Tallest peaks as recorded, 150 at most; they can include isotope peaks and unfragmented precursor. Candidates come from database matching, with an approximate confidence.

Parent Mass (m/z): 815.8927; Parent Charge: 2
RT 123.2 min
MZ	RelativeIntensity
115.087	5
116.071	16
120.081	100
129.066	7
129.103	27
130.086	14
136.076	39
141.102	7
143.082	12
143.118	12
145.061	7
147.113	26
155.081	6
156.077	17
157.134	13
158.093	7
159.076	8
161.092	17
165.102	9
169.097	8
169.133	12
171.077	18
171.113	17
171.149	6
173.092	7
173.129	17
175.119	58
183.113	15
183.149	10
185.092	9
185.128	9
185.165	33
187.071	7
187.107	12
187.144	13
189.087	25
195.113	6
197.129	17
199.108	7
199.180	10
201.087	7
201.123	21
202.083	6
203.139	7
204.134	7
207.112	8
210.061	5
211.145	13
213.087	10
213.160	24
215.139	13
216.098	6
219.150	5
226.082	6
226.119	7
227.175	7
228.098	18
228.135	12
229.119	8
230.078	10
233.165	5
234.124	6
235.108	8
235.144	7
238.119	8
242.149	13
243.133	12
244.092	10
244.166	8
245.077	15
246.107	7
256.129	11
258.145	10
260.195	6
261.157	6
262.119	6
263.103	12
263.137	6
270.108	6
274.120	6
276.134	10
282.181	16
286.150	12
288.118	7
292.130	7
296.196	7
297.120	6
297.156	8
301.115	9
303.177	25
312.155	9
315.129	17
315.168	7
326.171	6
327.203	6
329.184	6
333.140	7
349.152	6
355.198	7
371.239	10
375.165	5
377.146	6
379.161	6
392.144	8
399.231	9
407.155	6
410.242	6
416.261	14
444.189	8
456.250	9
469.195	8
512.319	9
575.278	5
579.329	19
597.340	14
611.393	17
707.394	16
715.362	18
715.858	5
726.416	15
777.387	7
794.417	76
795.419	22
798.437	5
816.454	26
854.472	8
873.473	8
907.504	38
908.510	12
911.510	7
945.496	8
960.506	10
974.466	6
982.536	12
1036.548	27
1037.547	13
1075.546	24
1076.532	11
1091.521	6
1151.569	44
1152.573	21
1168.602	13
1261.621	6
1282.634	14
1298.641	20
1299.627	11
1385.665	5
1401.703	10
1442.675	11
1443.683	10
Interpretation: STGSFDEISQYIQR
P(correct): 99%
Other candidates: nothing close
PTMs: none | Formula: C70H107N19O26 | Calculated mass: 1629.7635 Da | Precursor mass error: +4.5 ppm | Bond coverage: 11 of 13 | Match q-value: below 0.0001 | Source protein: Sjogren's Syndrome Nuclear Autoantigen (ssna-1, Q5F4U5) | Position in protein: 5-18 | Species: Caenorhabditis elegans | Observed mass: 1629.771 Da
Fragment assignments:
- 120.081: immonium F
- 794.417: y6
- 175.119: y1
- 1151.569: y9
- 136.076: immonium Y
- 907.504: y7
- 1036.548: y8
- 303.177: y2
- 189.087: b2
- 795.419: y6 isotope
- 1152.573: y9 isotope
- 1298.641: y10
- 579.329: y4
- 171.077: b2-18
- 228.098: b3-18
- 315.129: b4-18
- 161.092: a2
- 416.261: y3
- 1037.547: y8 isotope
- 908.510: y7 isotope
- 286.150: y2-17
- 399.231: y3-17
- 392.144: int FDE
- 333.140: b4
- 158.093: y1-17
- 292.130: int GSF
- 777.387: y6-17
- 246.107: b3
- 407.155: int GSFD
- 329.184: int ISQ
- 379.161: int SQY
- 274.120: int GSF-18
- 1385.665: y11

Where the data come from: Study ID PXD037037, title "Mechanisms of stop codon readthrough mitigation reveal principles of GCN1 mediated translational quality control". The study's record names Caenorhabditis elegans and Homo sapiens. Protein cleavage by trypsin. MS/MS on Q Exactive HF, fragmentation by HCD.